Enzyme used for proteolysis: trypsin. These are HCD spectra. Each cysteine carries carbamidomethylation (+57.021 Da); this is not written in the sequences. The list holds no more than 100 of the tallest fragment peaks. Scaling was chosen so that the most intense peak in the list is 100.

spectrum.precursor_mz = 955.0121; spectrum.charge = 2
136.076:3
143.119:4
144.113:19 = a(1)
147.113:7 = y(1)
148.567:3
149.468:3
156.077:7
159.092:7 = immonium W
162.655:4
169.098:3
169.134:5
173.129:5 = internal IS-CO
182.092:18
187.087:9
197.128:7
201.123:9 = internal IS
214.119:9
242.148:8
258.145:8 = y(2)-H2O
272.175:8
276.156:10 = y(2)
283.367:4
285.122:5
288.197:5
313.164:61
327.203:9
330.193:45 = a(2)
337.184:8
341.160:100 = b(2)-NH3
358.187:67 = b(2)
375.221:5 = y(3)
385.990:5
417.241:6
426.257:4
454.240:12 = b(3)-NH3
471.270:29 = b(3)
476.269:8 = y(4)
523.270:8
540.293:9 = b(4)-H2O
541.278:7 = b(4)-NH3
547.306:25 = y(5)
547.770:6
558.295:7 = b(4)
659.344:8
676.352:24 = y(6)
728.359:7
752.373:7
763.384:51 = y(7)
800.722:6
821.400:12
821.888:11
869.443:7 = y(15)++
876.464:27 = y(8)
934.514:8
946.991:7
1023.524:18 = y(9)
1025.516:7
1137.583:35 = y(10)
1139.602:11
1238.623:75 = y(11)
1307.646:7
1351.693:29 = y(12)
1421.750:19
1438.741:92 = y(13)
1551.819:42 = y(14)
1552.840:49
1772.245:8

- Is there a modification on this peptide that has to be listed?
  Yes. Modification list: carbamylation on the N-terminus.

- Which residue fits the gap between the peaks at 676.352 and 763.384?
  The residue matching the gap of 87.032 is serine (S), residue mass 87.032.

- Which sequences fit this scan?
  1. [Carbamyl]-KWISLTNFISEATVEK - 0.85
2. K[Carbamyl]WISLTNFISEATVEK - 0.15
Positional isomers that this scan does not fully resolve.

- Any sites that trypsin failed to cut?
  The enzyme failed to cut after K1, giving a count of 1.

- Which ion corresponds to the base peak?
  m/z 341.160, ion b(2)-NH3, the first 2 residues (KW), charge 1+ after loss of ammonia.